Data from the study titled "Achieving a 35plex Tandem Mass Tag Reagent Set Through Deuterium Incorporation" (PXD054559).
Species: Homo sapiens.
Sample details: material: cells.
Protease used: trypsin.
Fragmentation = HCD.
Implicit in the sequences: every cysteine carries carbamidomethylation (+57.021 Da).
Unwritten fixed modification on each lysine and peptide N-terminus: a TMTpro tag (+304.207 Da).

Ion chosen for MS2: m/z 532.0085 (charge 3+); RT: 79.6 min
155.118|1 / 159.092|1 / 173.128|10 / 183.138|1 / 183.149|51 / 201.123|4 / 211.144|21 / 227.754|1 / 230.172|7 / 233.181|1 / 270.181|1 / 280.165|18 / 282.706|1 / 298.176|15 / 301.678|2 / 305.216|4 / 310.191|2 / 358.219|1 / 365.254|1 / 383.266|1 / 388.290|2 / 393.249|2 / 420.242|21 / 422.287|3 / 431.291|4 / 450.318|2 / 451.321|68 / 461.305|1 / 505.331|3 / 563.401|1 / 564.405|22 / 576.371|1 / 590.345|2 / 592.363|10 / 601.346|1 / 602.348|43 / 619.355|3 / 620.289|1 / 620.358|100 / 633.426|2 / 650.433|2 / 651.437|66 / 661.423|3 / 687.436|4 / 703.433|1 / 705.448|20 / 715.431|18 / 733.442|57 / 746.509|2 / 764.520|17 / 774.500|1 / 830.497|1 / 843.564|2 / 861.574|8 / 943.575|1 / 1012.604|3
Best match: DLSIPLSIK - 99%
Chemical formula: C61[13C]14H130N12[15N]4O20
Theoretical neutral mass: 1592.9998 Da
Cleavages seen: 7 of 8
From protein: Ubiquitin carboxyl-terminal hydrolase BAP1 (BAP1, Q92560)
Position in protein: 458-466
Organism: Homo sapiens
Order not shown by the fragments: L2-S3
What each peak is: 451.321 = y1, 564.405 = y2, 282.706 = y2^2, 651.437 = y3, 764.520 = y4, 861.574 = y5, 431.291 = y5^2, 420.242 = b1, 620.358 = b3, 733.442 = b4, 830.497 = b5, 943.575 = b6, 633.426 = y3-H2O, 746.509 = y4-H2O, 843.564 = y5-H2O, 422.287 = y5-H2O^2, 602.348 = b3-H2O, 715.431 = b4-H2O, 1012.604 = b7-H2O, 505.331 = a2, 592.363 = a3, 705.448 = a4, 173.128 = int(LS-CO), 183.149 = int(IP-CO), 201.123 = int(LS), 211.144 = int(IP), 280.165 = int(SIP-H2O), 298.176 = int(SIP), 305.216 = tag ion